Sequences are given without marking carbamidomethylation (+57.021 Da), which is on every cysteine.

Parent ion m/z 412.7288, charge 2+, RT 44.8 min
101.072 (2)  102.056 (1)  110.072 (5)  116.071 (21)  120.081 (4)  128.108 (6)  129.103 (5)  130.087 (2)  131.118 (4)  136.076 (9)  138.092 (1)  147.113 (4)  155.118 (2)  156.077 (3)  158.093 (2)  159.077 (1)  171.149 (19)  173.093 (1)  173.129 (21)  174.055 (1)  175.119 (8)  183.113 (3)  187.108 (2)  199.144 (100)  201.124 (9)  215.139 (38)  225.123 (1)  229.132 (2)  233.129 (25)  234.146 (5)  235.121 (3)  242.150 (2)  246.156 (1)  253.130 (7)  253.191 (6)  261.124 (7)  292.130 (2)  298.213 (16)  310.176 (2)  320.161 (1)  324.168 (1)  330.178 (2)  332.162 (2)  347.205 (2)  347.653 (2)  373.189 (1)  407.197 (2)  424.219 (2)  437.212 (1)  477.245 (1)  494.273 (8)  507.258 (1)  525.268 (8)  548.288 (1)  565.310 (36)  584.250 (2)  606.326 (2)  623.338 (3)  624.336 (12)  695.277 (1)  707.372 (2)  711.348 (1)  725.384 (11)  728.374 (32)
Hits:
* VTVTW[Trp->Kynurenin]SK: 0.90
Elemental formula: C37H61N9O12; Monoisotopic mass: 823.4440 Da; Precursor error: -1.1 ppm; Intensity explained: 18%; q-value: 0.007; Protein: Titin (TTN, Q8WZ42); Location: 4600-4606; Species: Homo sapiens; Measured neutral mass: 823.443 Da; Residues the ladder does not order: none
Peak labels: 147.113 is y1 +K, 234.146 is y2 +S, 424.219 is y3 +W[Trp->Kynurenin], 525.268 is y4 +T, 624.336 is y5 +V, 725.384 is y6 +T, 201.124 is b2 +VT, 129.103 is y1-18, 130.087 is y1-17, 407.197 is y3-17, 507.258 is y4-18, 606.326 is y5-18, 707.372 is y6-18, 183.113 is b2-18, 173.129 is a2

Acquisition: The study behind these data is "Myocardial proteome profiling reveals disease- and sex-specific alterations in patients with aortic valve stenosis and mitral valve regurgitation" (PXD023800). The sample was prepared from Homo sapiens. Recorded for this sample: run type: pooled QC; method: Q Exactive HF-X, label-free data-dependent acquisition, unfractionated. Digestion protease: trypsin. The experiment used HCD for fragmentation.